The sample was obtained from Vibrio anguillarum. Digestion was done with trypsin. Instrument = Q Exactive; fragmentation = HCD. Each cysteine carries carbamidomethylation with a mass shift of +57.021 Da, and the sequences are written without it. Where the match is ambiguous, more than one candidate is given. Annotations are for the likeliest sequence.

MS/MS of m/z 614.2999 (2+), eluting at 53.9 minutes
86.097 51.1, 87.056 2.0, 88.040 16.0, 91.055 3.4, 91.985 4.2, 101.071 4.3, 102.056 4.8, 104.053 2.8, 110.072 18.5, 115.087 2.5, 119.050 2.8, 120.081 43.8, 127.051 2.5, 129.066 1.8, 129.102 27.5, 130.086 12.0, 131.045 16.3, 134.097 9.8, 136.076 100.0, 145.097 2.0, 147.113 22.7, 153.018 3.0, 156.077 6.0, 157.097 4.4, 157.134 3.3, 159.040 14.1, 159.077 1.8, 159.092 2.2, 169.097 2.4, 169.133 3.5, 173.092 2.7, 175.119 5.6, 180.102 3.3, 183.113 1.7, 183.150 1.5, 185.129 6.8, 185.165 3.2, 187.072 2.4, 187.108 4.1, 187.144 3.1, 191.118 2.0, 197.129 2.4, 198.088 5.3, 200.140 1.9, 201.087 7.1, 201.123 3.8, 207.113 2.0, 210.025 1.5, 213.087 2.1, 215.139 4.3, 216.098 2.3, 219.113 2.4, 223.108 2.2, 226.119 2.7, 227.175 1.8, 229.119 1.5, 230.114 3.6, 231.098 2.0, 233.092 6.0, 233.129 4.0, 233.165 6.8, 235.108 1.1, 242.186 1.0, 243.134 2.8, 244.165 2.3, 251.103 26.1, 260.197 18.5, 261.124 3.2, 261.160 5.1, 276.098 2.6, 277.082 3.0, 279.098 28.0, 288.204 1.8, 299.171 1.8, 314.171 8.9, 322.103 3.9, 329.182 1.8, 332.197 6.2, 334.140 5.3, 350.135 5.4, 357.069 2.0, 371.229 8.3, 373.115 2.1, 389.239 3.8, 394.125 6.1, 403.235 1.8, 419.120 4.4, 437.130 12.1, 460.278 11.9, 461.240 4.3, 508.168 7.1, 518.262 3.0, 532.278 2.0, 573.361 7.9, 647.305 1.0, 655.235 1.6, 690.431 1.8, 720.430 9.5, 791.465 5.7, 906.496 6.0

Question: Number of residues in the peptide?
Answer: A total of 10 residues.

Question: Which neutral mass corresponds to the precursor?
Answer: With 1.00728 as the proton mass, (m/z − 1.00728) × 2 = 1226.585 Da.

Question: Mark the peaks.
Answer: 86.097 [immonium L/I] | 88.040 [immonium D] | 102.056 [immonium E] | 120.081 [immonium F] | 129.102 [y1-H2O] | 130.086 [y1-NH3] | 131.045 [a1] | 136.076 [immonium Y] | 147.113 [y1] | 157.134 [int(LA-CO)] | 159.040 [b1] | 159.077 [int(DA-CO)] | 173.092 [int(AE-CO)] | 185.129 [int(LA)] | 187.072 [int(DA)] | 191.118 [int(AF-CO)] | 201.087 [int(AE)] | 215.139 [int(EI-CO)] | 219.113 [int(AF)] | 233.165 [int(FL-CO)] | 242.186 [y2-H2O] | 243.134 [int(EI)] | 251.103 [int(YD-CO)] | 260.197 [y2] | 261.160 [int(FL)] | 279.098 [int(YD)] | 314.171 [int(LAE)] | 322.103 [b2] | 332.197 [int(AFL)] | 334.140 [int(DAF)] | 350.135 [int(YDA)] | 371.229 [y3-H2O] | 389.239 [y3] | 403.235 [int(AFLA)] | 419.120 [b3-H2O] | 437.130 [b3] | 460.278 [y4] | 461.240 [int(FLAE)] | 508.168 [b4] | 573.361 [y5] | 655.235 [b5] | 720.430 [y6] | 791.465 [y7] | 906.496 [y8]

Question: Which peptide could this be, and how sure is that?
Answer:
1. [Carbamyl]-DYDAFLAEIK: 0.90

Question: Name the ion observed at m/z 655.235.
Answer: The annotation at m/z 655.235 is b5, which stands for the first 5 residues (DYDAF), charge 1+.

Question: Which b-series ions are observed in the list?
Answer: b1, b2, b3, b4 and b5.

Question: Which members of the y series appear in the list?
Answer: y1, y2, y3, y4, y5, y6, y7 and y8.